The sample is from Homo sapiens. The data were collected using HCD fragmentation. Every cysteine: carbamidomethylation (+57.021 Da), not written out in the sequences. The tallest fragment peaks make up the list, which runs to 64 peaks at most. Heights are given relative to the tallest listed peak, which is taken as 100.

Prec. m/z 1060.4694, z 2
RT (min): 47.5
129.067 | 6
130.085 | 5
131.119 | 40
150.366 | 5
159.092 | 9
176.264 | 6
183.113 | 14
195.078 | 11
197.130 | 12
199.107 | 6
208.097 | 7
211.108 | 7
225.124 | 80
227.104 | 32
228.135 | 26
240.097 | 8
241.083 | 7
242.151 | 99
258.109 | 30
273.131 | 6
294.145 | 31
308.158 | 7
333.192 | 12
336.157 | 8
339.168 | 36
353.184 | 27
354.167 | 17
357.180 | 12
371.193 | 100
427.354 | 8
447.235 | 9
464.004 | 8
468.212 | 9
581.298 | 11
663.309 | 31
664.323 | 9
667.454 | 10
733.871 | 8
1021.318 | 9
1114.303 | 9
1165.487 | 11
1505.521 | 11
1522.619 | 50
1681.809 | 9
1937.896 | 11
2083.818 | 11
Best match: LQELNPEMGTDNDSENWK - 90%
Calculated mass: 2118.9164 Da
Error: +3.7 ppm
Matched intensity: 69%
Bonds covered: 7 of 17
Organism: Homo sapiens
Precursor neutral mass: 2118.924 Da
Assigned peaks:
m/z 130.085: y1-NH3
m/z 159.092: W immonium
m/z 199.107: PE-CO internal
m/z 225.124: b2-NH3
m/z 227.104: PE internal
m/z 228.135: LN internal
m/z 240.097: QE-H2O internal
m/z 242.151: b2
m/z 258.109: QE internal
m/z 333.192: y2
m/z 339.168: ELN-H2O internal
m/z 353.184: b3-H2O
m/z 354.167: b3-NH3
m/z 357.180: ELN internal
m/z 371.193: b3
m/z 447.235: y3
m/z 581.298: b5-NH3
m/z 663.309: y5
m/z 1165.487: y10
m/z 1522.619: y13